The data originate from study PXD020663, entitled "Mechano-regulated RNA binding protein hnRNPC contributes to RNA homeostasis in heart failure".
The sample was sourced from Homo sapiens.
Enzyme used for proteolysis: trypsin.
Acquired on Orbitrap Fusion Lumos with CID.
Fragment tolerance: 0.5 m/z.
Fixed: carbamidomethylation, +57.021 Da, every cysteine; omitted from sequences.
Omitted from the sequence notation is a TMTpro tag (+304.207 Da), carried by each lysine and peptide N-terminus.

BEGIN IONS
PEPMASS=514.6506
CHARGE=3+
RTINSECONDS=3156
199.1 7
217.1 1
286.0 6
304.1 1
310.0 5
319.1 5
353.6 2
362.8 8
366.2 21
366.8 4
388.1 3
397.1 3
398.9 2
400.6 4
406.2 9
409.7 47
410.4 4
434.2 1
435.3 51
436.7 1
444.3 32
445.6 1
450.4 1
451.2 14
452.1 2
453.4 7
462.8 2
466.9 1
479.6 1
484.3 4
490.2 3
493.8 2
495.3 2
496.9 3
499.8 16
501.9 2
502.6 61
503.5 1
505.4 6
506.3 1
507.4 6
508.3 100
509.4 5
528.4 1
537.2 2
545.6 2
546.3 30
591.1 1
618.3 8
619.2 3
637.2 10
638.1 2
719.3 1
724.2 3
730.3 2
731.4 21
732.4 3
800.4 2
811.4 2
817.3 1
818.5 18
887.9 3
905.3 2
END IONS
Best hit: TVLISSEGK
Est. probability: 99%
Mods: only the fixed ones
Calculated mass: 1540.9322 Da
Protein: Titin (TTN, Q8WZ42)
Neutral mass: 1540.930 Da
What each peak is: y3 2+ (319.1) | y4 2+ (362.8) | b4 2+ (366.2) | y5-H2O 2+ (397.1) | b1 or y5 2+ (406.2) | b5 2+ (409.7) | b6-H2O 2+ (444.3) | y1 (451.2) | y1 isotope (452.1) | b6 2+ (453.4) | y2-H2O (490.2) | b2 (505.4) | b2 isotope (506.3) | y2 (508.3) | y2 isotope (509.4) | b8 2+ (546.3) | b3 (618.3) | y3 (637.2) | y3 isotope (638.1) | y4 (724.2) | b4 (731.4) | b4 isotope (732.4) | y5 (811.4) | b5 (818.5)